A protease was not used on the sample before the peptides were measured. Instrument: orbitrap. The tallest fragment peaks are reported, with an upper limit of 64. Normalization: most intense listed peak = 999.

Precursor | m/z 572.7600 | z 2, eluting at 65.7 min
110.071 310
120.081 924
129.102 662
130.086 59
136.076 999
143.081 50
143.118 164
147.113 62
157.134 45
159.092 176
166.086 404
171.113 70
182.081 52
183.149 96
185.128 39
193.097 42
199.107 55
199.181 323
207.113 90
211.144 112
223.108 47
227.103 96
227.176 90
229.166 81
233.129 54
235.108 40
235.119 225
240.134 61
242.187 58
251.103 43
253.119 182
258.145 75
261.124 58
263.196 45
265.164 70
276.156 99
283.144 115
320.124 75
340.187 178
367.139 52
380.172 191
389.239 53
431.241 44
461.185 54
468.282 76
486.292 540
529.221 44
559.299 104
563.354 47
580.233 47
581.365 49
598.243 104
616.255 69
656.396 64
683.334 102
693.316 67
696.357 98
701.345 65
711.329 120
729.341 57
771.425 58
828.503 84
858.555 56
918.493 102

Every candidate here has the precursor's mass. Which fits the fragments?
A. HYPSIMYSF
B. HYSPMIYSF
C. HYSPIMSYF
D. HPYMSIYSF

Selected: D, HPYMSIYSF. Matches (b and y ions) = 3 for A, 4 for B, 2 for C and 6 for D.

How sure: confident
Peak annotations:
136.076  imm Y
120.081  imm F
166.086  y1
110.071  imm H
235.119  b2
380.172  b3-H2O
253.119  y2
711.329  b6-H2O
598.243  b5-H2O
616.255  b5
701.345  a6
261.124  internal PY
729.341  b6
233.129  internal PY-CO
223.108  internal YS-CO
529.221  b4
251.103  internal YS
235.108  y2-H2O